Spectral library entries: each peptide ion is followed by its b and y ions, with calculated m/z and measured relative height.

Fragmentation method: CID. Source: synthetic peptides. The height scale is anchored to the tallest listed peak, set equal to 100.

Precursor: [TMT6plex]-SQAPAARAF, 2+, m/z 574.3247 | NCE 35
166.086;2% y1
237.123;3% y2
317.202;14% b1
393.224;4% y3
445.261;23% b2
456.267;100% b7^2
464.262;3% y4
491.785;29% b8^2
516.298;52% b3
535.299;3% y5
613.351;2% b4
632.352;36% y6
684.388;20% b5
703.389;21% y7
755.425;21% b6
831.447;16% y8

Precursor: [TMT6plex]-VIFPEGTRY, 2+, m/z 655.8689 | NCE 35
329.239;60% b1
338.182;2% y2
439.230;1% y3
442.323;57% b2
496.251;97% y4
565.332;55% b8^2
589.391;85% b3
625.294;12% y5
686.444;3% b4
722.347;52% y6
815.486;100% b5
869.415;57% y7
872.508;12% b6
973.556;14% b7
982.499;88% y8

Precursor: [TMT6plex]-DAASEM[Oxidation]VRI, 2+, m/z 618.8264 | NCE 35
288.203;5% y2
345.197;58% b1
387.271;8% y3
416.234;54% b2
487.271;33% b3
534.307;42% y4
553.279;99% b8^2
574.303;28% b4
663.349;5% y5
703.346;100% b5
750.381;17% y6
821.419;24% y7
850.381;37% b6
892.456;67% y8
949.450;29% b7

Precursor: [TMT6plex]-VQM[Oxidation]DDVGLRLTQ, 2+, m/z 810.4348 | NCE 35
329.239;10% b1
457.297;7% b2
517.309;3% y4
630.393;9% y5
646.319;1% y11^2
686.876;3% b10^2
687.415;9% y6
719.360;23% b4
737.400;15% b11^2
786.483;100% y7
834.386;35% b5
901.510;52% y8
933.455;6% b6
990.476;4% b7
1016.537;6% y9
1103.560;4% b8
1163.573;3% y10
1291.631;7% y11

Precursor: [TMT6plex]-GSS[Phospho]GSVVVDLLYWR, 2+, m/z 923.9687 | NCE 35
287.192;1% b1
361.198;3% y2
374.224;2% b2
524.262;7% y3
541.222;2% b3
598.244;2% b4
625.351;1% y10^2
637.346;4% y4
653.861;37% y11^2
685.276;2% b5
737.361;1% y12^2
750.430;76% y5
780.877;4% y13^2
784.344;3% b6
865.457;100% y6
883.412;59% b7
964.525;12% y7
982.481;8% b8
1063.594;15% y8
1097.508;27% b9
1162.662;8% y9
1210.592;3% b10
1249.694;2% y10
1306.715;29% y11
1323.676;6% b11
1486.739;3% b12
1672.818;3% b13

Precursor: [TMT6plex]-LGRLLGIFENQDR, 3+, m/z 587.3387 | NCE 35
175.119;7% y1
278.692;4% b3^2
343.254;3% b1
391.776;4% b5^2
400.276;1% b2
404.683;1% y6^2
418.204;2% y3
420.287;4% b6^2
476.829;9% b7^2
489.736;2% y8^2
532.247;15% y4
550.363;12% b8^2
556.377;2% b3
614.884;29% b9^2
661.290;7% y5
671.906;14% b10^2
680.870;4% y11^2
709.381;4% y12^2
735.935;11% b11^2
793.449;100% b12^2
808.358;13% y6
921.442;2% y7
952.651;2% b7
978.464;4% y8
1091.548;1% y9
1204.632;1% y10

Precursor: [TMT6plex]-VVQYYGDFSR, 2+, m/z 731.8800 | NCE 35
262.151;2% y2
329.239;35% b1
409.219;93% y3
428.307;24% b2
524.246;3% y4
556.366;28% b3
581.268;7% y5
719.429;33% b4
744.331;11% y6
882.492;16% b5
907.394;20% y7
939.514;7% b6
1035.453;19% y8
1054.541;100% b7
1134.521;44% y9
1201.609;6% b8
1288.641;8% b9

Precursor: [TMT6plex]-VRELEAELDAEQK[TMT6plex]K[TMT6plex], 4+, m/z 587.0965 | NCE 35
243.174;3% b2^2
307.695;5% b3^2
329.239;1% b1
364.237;2% b4^2
367.270;5% y2^2
376.276;8% y1
428.758;20% b5^2
430.599;1% y7^3
431.300;25% y3^2
464.277;6% b6^2
473.613;2% y8^3
495.821;11% y4^2
528.798;28% b7^2
531.340;100% y5^2
578.001;2% y11^3
642.854;51% b9^2
645.395;18% y7^2
657.370;2% b13^3
673.049;2% y13^3
678.372;8% b10^2
709.916;6% y8^2
727.466;1% b4
733.534;2% y2
742.893;14% b11^2
745.435;16% y9^2
806.923;3% b12^2
809.956;3% y10^2
856.509;2% b5
866.498;3% y11^2
931.020;1% y12^2
985.552;1% b13^2
1056.589;3% b7
1284.700;4% b9

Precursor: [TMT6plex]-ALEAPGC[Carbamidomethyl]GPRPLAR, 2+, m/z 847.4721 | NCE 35
301.207;23% b1
414.291;26% b2
456.293;28% y4
463.753;1% y8^2
492.264;1% y9^2
540.790;7% y10^2
543.334;100% b3
576.309;49% y11^2
614.371;53% b4
619.829;12% b10^2
640.830;2% y12^2
668.356;1% b11^2
697.372;7% y13^2
709.447;5% y6
711.424;4% b5
724.898;12% b12^2
760.416;22% b13^2
766.468;6% y7
768.445;26% b6
926.499;3% y8
928.476;11% b7
983.520;3% y9
985.497;10% b8
1080.573;19% y10
1082.550;1% b9
1151.610;37% y11
1238.651;24% b10
1280.653;3% y12
1393.737;2% y13
1448.788;3% b12
1519.825;23% b13